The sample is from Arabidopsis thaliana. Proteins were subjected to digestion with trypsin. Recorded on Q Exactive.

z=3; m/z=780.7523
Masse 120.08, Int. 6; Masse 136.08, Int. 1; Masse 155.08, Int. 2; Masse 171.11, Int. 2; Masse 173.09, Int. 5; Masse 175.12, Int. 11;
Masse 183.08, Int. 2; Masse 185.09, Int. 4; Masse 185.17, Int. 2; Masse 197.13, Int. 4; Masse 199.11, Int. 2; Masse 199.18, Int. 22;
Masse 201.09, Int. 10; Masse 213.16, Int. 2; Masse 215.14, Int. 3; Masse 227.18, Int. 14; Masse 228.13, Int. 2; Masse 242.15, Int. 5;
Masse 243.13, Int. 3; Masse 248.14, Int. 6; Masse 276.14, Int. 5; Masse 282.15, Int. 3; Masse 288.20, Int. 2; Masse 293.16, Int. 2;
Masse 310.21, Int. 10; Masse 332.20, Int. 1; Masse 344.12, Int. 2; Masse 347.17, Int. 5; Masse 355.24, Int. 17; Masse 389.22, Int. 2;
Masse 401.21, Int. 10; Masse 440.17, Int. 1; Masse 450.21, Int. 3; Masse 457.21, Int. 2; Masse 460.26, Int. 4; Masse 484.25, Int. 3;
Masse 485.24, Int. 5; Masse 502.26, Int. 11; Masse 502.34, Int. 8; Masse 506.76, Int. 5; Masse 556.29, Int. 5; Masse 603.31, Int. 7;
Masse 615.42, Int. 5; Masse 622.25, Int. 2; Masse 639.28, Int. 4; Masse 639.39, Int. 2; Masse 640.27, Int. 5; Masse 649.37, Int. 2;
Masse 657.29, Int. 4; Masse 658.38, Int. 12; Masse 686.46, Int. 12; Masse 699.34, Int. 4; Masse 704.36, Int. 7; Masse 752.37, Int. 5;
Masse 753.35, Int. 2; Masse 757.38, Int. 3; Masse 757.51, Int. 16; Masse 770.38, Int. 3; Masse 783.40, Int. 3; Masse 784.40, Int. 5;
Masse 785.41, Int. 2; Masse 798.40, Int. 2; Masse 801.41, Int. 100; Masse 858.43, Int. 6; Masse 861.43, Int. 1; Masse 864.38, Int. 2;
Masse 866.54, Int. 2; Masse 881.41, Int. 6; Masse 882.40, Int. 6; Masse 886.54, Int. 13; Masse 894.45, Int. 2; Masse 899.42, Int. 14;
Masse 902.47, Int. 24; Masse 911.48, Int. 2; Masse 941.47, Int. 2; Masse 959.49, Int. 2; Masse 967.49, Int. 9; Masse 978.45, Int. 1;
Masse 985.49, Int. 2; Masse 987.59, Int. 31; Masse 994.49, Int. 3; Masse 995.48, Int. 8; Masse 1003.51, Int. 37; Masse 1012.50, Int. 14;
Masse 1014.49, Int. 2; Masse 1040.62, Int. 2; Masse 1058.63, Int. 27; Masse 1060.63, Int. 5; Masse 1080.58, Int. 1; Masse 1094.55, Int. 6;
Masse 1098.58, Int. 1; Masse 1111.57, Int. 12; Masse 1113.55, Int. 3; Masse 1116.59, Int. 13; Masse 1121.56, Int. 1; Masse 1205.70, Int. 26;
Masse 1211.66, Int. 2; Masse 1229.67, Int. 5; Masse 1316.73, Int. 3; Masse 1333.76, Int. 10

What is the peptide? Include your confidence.
EALNNDIELVLLTTPTTPTER, 0.99

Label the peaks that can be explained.
- 175.12: y1+
- 502.26: y4+
- 603.31: y5+
- 704.36: y6+
- 801.41: y7+
- 401.21: y7++
- 902.47: y8+
- 1003.51: y9+
- 1116.59: y10+
- 1229.67: y11+
- 201.09: b2+
- 657.29: b6+
- 770.38: b7+
- 899.42: b8+
- 1012.50: b9+
- 1111.57: b10+
- 484.25: y4-H2O+
- 485.24: y4-NH3+
- 293.16: y5-H2O++
- 783.40: y7-H2O+
- 784.40: y7-NH3+
- 985.49: y9-H2O+
- 1098.58: y10-H2O+
- 1211.66: y11-H2O+
- 183.08: b2-H2O+
- 639.28: b6-H2O+
- 640.27: b6-NH3+
- 752.37: b7-H2O+
- 753.35: b7-NH3+
- 881.41: b8-H2O+
- 994.49: b9-H2O+
- 995.48: b9-NH3+
- 1094.55: b10-NH3+
- 173.09: a2+
- 171.11: int. TP-CO
- 185.17: int. LV-CO
- 197.13: int. LT-H2O
- 199.11: int. TP
- 199.18: int. LL-CO
- 213.16: int. LV
- 215.14: int. LT
- 227.18: int. LL
- 228.13: int. LN
- 243.13: int. IE
- 344.12: int. NND
- 457.21: int. LNND
- 882.40: b8-H2O+ M+1

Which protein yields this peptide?
Tryptophan synthase alpha chain, chloroplastic (TSA1, Q42529), residues 188 to 208; the same sequence is also encoded elsewhere (other genes: 2).